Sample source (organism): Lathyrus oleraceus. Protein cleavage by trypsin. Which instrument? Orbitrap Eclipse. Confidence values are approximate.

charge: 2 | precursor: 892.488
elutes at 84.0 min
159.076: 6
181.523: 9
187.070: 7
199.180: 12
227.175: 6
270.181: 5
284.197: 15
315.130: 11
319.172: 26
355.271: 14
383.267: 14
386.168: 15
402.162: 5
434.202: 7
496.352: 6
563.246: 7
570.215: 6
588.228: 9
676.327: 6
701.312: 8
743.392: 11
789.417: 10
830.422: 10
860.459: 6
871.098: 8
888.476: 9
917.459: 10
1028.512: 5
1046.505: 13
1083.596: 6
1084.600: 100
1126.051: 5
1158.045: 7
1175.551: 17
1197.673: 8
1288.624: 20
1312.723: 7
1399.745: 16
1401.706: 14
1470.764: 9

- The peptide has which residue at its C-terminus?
  Lysine (K).

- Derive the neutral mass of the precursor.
  Applying (m/z − 1.00728) × 2 yields 1782.961 Da.

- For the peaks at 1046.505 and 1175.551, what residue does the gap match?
  Subtraction gives 129.046, which matches the residue mass of glutamate (E) (129.043).

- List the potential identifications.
  LLGVILEESSPEELQK
Match confidence: 99%
Close rivals: -

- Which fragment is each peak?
  a2 199.180; b2 227.175; int(LGV) 270.181; b3 284.197; a4 355.271; b4 383.267; b5 496.352; y6 743.392; y7 830.422; y8 917.459; y9 1046.505; y10 1175.551; y11 1288.624; y12 1401.706

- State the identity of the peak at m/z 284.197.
  You are looking at b3 at m/z 284.197, which corresponds to the first 3 residues (LLG), charge 1+.